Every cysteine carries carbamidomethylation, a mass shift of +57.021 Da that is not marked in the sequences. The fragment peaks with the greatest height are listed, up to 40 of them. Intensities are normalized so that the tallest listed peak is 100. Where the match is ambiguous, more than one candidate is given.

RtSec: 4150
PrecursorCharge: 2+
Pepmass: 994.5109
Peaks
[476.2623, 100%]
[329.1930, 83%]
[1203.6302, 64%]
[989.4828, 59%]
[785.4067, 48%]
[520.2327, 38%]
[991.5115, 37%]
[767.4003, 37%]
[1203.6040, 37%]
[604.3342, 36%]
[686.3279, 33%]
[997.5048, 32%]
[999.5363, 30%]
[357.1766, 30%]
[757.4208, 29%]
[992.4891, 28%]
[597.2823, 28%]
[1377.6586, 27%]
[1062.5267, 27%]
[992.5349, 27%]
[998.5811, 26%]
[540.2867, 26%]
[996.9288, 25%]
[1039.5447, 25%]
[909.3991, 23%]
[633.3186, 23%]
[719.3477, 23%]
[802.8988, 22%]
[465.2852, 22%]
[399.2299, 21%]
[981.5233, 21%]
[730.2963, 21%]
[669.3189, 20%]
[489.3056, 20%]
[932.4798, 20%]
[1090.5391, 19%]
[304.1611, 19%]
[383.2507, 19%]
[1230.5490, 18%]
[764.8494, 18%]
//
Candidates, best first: {"ASLDDLAVLTGAEVISEER": "90%"}
Modifications: none
Elemental formula: C84H142N22O33
Calculated mass: 1987.0110 Da
Precursor error: -1.9 ppm
Cleavages seen: 8 of 18
Order taken from the database: A1-A7, A12-V14, S16-E17, E18-R19
Fragment annotation: 1203.6302 (y11), 989.4828 (y9), 785.4067 (b8), 520.2327 (y4), 767.4003 (b8-H2O), 686.3279 (b7), 999.5363 (b10), 357.1766 (int. GAEV), 597.2823 (b6-H2O), 633.3186 (y5), 981.5233 (b10-H2O), 932.4798 (y8), 1090.5391 (y10), 304.1611 (y2)

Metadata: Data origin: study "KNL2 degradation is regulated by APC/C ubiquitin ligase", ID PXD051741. Organism(s): Arabidopsis thaliana. Conditions of this sample: extract: IgG bead affinity purification, in-gel tryptic digest. Protease used: trypsin. Measurements were performed with maXis as the instrument.